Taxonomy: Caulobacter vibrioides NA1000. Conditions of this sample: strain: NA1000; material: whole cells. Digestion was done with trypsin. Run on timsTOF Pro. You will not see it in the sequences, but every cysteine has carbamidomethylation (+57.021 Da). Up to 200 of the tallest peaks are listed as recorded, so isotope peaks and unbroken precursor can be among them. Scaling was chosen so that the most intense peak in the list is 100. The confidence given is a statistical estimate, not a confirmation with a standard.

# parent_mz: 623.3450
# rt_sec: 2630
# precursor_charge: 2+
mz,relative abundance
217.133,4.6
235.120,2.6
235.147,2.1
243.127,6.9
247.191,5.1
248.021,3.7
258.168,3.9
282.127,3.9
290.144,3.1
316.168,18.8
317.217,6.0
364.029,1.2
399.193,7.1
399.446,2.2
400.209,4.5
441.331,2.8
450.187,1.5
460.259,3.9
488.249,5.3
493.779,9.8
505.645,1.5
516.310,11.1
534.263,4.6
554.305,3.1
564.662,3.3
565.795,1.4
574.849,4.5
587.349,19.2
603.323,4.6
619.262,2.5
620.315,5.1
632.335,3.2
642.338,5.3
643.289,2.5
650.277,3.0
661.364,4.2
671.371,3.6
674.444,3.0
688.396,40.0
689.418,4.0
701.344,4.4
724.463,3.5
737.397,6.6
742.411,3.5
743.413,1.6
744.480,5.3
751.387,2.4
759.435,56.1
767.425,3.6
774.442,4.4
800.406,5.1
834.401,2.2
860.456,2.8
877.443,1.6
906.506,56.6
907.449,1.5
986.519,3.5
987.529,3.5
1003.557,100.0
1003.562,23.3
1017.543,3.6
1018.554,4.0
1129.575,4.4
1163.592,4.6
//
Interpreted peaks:
1003.557	y(9)
906.506	y(8)
759.435	y(7)
688.396	y(6)
587.349	y(5)
516.310	y(4)
488.249	int. PFATA
671.371	y(6)-NH3
742.411	y(7)-NH3
986.519	y(9)-NH3
987.529	y(9)-NH3 isotope
290.144	y(2)
743.413	y(7)-NH3 isotope
Top hit: EIPFATALLDR
Conf.: firm
Competing matches: none
PTMs: none; Chemical formula: C57H92N14O17; Calculated monoisotopic mass: 1244.6765 Da; Error: -0.8 ppm; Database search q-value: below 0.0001; Species: Caulobacter vibrioides; Neutral mass: 1244.675 Da; Stretches of unproven order: E1-I2, D10-R11